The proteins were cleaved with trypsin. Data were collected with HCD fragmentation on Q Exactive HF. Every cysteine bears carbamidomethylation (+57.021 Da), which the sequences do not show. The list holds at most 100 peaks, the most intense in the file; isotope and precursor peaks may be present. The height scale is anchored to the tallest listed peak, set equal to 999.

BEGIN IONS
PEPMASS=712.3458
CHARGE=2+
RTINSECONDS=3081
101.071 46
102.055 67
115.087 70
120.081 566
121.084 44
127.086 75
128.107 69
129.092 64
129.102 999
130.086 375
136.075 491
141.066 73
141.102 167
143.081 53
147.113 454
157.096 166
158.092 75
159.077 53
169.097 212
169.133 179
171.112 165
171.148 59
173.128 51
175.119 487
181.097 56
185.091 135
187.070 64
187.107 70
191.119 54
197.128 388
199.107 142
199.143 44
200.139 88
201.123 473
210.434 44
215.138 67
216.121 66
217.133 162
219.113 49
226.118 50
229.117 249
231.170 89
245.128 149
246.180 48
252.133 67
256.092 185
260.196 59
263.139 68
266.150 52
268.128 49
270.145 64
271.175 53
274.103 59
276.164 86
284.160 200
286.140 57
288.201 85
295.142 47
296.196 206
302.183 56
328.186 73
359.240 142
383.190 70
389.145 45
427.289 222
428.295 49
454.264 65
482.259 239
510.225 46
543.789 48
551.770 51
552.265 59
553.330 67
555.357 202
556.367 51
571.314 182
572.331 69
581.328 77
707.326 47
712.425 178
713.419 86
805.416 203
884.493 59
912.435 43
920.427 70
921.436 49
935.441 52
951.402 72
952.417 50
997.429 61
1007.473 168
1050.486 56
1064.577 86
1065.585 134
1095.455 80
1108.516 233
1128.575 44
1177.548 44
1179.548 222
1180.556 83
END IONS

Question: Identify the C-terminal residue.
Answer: Arginine, written R.

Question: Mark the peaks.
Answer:
175.119	y1
288.201	y2
359.240	y3
571.314	y5
805.416	y7
920.427	y8
1007.473	y9
1108.516	y10
1179.548	y11
245.128	b2
158.092	y1-NH3
271.175	y2-NH3
217.133	a2
252.133	internal PAT-H2O
256.092	internal SDA-H2O
270.145	internal PAT
274.103	internal SDA
120.081	imm. F
136.075	imm. Y
121.084	imm. F isotope
921.436	y8 isotope
1180.556	y11 isotope

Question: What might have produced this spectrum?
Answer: FPATSDAYPDALR
Estimated confidence: 99%
Other candidates: -

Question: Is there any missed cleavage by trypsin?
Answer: Count: 0.

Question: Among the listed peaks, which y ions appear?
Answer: y1, y2, y3, y5, y7, y8, y9, y10 and y11.